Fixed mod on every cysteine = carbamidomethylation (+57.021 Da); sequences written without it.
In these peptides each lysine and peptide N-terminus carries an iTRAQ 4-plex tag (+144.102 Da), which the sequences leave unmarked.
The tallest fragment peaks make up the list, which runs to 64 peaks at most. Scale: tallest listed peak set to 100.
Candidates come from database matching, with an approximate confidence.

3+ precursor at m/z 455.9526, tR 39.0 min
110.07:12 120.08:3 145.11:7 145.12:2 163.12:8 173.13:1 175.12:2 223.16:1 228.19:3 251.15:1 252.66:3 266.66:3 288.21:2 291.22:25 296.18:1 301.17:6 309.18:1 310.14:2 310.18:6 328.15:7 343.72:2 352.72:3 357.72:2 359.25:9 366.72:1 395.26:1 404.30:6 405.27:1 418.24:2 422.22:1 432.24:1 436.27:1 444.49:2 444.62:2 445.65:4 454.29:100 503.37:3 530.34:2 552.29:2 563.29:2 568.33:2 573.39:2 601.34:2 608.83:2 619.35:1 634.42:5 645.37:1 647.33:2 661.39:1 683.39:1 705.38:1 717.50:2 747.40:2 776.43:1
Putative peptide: HLHSIMVLK
Posterior probability: 0.90
Modifications: only the fixed ones
Calculated mass: 1364.8206 Da
Matched intensity: 27%
Bond coverage: 7 of 8
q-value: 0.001
Source protein: Importin-5 (IPO5, O00410)
Location: 488-496
Order taken from the database: H1-L2
What each peak is: y1 291.22, imm(H) 110.07, y2 404.30, b4++ 310.18, b4-H2O++ 301.17, y4 634.42, y3 503.37, b3++ 266.66, b4-H2O 601.34, b5-H2O++ 357.72, b4 619.35, b5++ 366.72, b2 395.26

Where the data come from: Taxonomy: Homo sapiens. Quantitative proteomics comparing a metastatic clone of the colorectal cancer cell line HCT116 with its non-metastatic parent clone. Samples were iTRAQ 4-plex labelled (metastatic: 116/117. Experimental condition: strain: HCT116; material: cells; health: colorectal cancer; itraq mix: metastatic clone (116, 117) vs non-metastatic parent clone (114, 115). The proteins had been digested by trypsin. Recorded on LTQ Orbitrap Velos.